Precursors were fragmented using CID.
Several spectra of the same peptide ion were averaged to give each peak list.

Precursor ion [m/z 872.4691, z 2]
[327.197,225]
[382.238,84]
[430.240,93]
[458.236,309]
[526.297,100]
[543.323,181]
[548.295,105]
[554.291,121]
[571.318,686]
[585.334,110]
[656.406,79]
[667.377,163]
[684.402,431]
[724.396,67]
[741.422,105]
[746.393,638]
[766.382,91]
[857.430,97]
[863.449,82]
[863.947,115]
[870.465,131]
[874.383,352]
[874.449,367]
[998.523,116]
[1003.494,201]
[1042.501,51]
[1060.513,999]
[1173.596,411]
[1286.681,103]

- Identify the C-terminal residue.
  Lysine, K.

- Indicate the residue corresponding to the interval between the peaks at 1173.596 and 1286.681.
  Gap of 113.085 observed, consistent with residue mass 113.084 for leucine or isoleucine (L/I).

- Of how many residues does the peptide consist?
  Residue count: 17.

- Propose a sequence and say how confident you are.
  1) VLNMLIGEQPTGTAATK 0.99

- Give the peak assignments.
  [(1060.513, "y11"), (571.318, "b5"), (746.393, "y8"), (684.402, "b6"), (1173.596, "y12"), (874.449, "y9"), (458.236, "b4"), (327.197, "b3"), (1003.494, "y10"), (543.323, "a5"), (667.377, "b6-NH3"), (870.465, "b8"), (554.291, "b5-NH3"), (998.523, "b9"), (863.947, "prec-NH3^2"), (741.422, "b7"), (548.295, "y6"), (1286.681, "y13"), (857.430, "y9-NH3"), (430.240, "a4"), (766.382, "y15^2"), (863.449, "prec-H2O^2"), (656.406, "a6"), (724.396, "b7-NH3"), (1042.501, "y11-H2O")]

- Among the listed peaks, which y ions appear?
  y6, y8, y9, y10, y11, y12, y13 and y15.